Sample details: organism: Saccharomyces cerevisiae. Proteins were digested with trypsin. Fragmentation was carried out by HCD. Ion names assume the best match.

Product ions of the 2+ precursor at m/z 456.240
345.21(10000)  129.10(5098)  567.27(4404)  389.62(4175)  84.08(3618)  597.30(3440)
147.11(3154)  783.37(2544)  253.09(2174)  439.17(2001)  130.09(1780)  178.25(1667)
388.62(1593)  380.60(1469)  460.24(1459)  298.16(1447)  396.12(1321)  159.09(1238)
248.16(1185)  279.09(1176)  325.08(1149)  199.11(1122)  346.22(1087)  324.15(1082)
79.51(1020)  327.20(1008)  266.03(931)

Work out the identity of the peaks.
84.08 = immonium K-NH3 | 129.10 = y1-H2O+ | 130.09 = y1-NH3+ | 147.11 = y1+ | 159.09 = immonium W | 199.11 = internal PT | 248.16 = y2+ | 253.09 = internal HD | 298.16 = b2-NH3+ | 324.15 = b5-NH3++ | 327.20 = y3-H2O+ | 345.21 = y3+ | 439.17 = internal WHD | 460.24 = y4+ | 567.27 = b4+ | 597.30 = y5+ | 783.37 = y6+

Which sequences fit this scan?
KWHDPTK
Probability correct: 99%

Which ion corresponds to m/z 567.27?
It is b4+ at m/z 567.27: the first 4 residues (KWHD), charge 1+.

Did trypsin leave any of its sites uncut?
1 missed: after K1.

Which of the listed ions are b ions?
b4.

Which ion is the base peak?
Identity of m/z 345.21: y3+ - the last 3 residues (PTK), charge 1+.